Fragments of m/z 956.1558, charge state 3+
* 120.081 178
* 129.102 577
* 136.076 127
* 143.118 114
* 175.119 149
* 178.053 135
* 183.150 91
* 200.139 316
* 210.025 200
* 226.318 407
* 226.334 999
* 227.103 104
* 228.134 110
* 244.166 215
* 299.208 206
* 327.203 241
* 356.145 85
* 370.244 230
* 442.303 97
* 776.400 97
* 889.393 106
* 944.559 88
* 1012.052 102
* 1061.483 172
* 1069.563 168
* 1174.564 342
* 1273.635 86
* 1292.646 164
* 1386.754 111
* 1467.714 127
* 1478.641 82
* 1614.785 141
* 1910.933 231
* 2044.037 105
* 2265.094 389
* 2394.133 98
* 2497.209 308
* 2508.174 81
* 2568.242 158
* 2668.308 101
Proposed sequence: AKVAPEEVSEVIFGHVLTAGC(+57.02)GQNPTR
Confidence: 90%
PTMs: carbamidomethylation on C21 | Molecular formula: C124H200N36O40S | Bonds covered: 10 of 26 | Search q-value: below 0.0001 | Precursor neutral mass: 2865.446 Da
Matched peaks:
120.081 → F immonium
175.119 → y_1
200.139 → b_2
299.208 → b_3
356.145 → internal-PEE
370.244 → b_4
889.393 → y_8
1061.483 → y_10
1174.564 → y_11
1273.635 → y_12
1467.714 → y_14
1614.785 → y_15
2497.209 → y_23
2568.242 → y_24
Probable second peptide in the scan: GIGMNEPLVDC(+57.02)EGYPRADVDLYQVR/3 at m/z 956.12, with b_3 228.134, y_19 2265.094, y_20 2394.133, y_21 2508.174

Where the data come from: Species: Rattus norvegicus. The sample was digested using trypsin. Measurements were performed with Orbitrap Exploris 480 as the instrument.